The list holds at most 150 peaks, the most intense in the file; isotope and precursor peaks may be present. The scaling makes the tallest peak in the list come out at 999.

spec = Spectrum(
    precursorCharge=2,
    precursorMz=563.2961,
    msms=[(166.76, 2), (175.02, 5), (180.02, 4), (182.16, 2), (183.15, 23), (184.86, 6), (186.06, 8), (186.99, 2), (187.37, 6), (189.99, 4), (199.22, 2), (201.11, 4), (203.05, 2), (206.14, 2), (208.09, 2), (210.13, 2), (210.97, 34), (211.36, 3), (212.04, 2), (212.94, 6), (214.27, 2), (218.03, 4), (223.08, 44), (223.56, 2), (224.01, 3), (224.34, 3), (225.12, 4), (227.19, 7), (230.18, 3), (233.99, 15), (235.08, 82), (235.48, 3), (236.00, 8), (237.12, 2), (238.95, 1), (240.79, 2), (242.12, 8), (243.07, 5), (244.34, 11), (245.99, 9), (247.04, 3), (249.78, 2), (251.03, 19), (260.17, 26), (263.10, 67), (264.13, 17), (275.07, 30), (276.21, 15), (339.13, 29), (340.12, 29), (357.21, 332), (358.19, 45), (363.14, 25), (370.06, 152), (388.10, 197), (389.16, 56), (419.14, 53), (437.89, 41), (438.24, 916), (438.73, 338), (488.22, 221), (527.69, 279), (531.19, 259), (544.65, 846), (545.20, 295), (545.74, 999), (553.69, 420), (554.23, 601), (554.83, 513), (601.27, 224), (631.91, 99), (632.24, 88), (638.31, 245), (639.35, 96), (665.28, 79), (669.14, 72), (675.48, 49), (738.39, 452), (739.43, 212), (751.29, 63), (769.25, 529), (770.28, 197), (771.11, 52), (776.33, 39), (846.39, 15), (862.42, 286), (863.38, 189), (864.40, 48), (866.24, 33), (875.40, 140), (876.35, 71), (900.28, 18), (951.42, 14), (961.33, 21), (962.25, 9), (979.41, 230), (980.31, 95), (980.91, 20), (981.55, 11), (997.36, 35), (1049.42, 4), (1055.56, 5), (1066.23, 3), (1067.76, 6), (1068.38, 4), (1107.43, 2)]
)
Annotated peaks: 260.17 y_2 | 357.21 y_3 | 488.22 y_4 | 601.27 y_5 | 738.39 y_6 | 875.40 y_7 | 438.24 y_7^2 | 388.10 b_3 | 263.10 b_4^2 | 638.31 b_5 | 769.25 b_6 | 866.24 b_7 | 979.41 b_8 | 339.13 y_3-H2O | 340.12 y_3-NH3 | 370.06 b_3-H2O | 751.29 b_6-H2O | 961.33 b_8-H2O | 223.08 a_2 | 554.23 precursor-H2O^2 | 358.19 y_3 iso1 | 389.16 b_3 iso1 | 639.35 b_5 iso1 | 739.43 y_6 iso1 | 770.28 b_6 iso1 | 876.35 y_7 iso1 | 962.25 b_8-H2O iso1 | 980.31 b_8 iso1
Best hit: SYHHLMPLK
Match probability: 99%
Mods: none
Elemental formula: C52H80N14O12S
Precursor mass error: -2.2 ppm
Bond coverage: 7 of 8
Taxon: Saccharomyces cerevisiae
Precursor neutral mass: 1124.578 Da
Order not fixed by the main ion series: S1-Y2

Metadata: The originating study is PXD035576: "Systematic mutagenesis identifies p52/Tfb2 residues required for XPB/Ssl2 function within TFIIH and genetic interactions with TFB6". Derived from Saccharomyces cerevisiae. The sample: material: Rad3-protein A immunoprecipitate (TFIIH) from whole-cell extract; medium: CSM minus leucine; extract: IgG pull-down, TEV elution, trypsin digest. Proteins were cut into peptides with trypsin. Tandem mass spectra were obtained on Orbitrap Eclipse. Fragments were measured at unit resolution, so match them within 0.5 m/z.